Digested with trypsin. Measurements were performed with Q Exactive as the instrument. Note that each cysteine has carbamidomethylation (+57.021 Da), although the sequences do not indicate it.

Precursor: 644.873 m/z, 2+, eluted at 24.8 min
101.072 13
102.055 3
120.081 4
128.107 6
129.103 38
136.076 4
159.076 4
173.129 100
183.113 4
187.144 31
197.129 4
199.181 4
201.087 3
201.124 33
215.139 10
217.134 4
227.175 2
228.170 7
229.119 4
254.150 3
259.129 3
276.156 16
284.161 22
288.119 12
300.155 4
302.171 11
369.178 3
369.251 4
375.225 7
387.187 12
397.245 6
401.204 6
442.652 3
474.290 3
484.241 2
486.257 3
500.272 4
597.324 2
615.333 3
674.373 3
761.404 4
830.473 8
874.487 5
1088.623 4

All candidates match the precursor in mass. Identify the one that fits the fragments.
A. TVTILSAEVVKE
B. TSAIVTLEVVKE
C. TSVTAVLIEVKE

Answer: A
Totals of matched b and y ions: 9 for A, 3 for B and 2 for C.

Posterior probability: 0.99
Interpreted peaks: 276.156 y2, 375.225 y3, 474.290 y4, 674.373 y6, 761.404 y7, 874.487 y8, 1088.623 y10, 201.124 b2, 302.171 b3, 259.129 y2-17, 183.113 b2-18, 284.161 b3-18, 397.245 b4-18, 173.129 a2, 159.076 internal SA, 187.144 internal TI-28, 197.129 internal TI-18, 199.181 internal IL-28, 201.087 internal AE, 215.139 internal TI, 227.175 internal IL, 228.170 internal VK, 229.119 internal EV, 288.119 internal SAE, 300.155 internal AEV, 387.187 internal SAEV, 401.204 internal LSAE, 102.055 imm. E